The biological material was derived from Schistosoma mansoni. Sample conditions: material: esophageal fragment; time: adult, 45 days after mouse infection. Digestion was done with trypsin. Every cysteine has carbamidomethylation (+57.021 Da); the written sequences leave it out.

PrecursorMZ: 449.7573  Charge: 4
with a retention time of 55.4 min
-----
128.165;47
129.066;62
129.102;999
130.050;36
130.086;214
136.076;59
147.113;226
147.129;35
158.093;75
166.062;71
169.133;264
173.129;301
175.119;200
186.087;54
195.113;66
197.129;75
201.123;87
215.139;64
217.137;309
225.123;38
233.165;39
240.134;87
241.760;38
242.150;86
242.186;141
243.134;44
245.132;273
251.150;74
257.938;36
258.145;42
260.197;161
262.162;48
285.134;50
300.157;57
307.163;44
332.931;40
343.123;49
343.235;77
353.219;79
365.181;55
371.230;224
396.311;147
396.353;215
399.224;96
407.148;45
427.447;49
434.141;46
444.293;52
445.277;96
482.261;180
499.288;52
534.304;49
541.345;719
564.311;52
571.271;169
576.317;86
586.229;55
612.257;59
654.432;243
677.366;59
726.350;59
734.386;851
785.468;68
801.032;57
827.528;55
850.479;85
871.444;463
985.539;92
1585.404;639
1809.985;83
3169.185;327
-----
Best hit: LKELQSIIHGTMGQLK
Est. probability: 98%
Mods: none
Theoretical neutral mass: 1795.0026 Da
Precursor error: -1.4 ppm
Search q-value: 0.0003
Order not fixed by the main ion series: L1-K2, L4-I8, G13-Q14
Fragment assignments: y(1)-H2O 129.102; y(1)-NH3 130.086; y(1) 147.113; b(2) 242.186; y(2) 260.197; a(3) 343.235; b(3)-H2O 353.219; b(3) 371.230; y(4) 445.277; internal KELQ 499.288; y(5) 576.317; y(6) 677.366; y(7) 734.386; y(8) 871.444